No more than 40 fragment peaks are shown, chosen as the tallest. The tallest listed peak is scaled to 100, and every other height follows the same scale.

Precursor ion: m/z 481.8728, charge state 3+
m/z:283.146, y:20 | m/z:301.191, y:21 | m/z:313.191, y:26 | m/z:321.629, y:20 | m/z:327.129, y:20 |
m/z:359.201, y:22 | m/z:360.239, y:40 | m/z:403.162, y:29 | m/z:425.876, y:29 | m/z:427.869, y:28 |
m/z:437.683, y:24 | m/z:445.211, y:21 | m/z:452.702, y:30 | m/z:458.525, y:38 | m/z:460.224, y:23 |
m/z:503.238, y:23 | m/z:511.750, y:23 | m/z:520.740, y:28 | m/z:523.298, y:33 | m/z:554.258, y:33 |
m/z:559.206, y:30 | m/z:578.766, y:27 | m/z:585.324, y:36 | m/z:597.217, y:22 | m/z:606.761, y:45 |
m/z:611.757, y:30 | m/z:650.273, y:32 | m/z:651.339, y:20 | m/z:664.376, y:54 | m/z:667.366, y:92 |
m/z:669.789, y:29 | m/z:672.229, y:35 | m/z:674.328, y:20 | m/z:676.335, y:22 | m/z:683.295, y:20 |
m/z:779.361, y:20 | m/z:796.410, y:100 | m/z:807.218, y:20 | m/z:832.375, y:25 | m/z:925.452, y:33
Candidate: SGSGDDEEGSYGRK
Certainty: 99%
Molecular formula: C56H86N18O27
Mass error: +3.9 ppm
Intensity explained: 36%
Neutral mass: 1442.597 Da
Assigned peaks: {"360.239": "y3", "520.740": "y9^2+", "523.298": "y4", "606.761": "y11^2+", "650.273": "y12^2+", "667.366": "y6", "669.789": "y13-H2O^2+", "779.361": "y7-NH3", "796.410": "y7", "925.452": "y8"}

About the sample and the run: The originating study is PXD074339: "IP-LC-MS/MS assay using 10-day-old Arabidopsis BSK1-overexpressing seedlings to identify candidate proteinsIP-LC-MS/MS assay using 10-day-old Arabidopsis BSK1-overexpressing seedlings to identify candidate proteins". Sample species: Arabidopsis thaliana. Experimental condition: material: seedlings; time: 10 days; extract: anti-GFP immunoprecipitation. The proteins underwent trypsin digestion. Instrument used: timsTOF Pro. Fragmentation used: CID.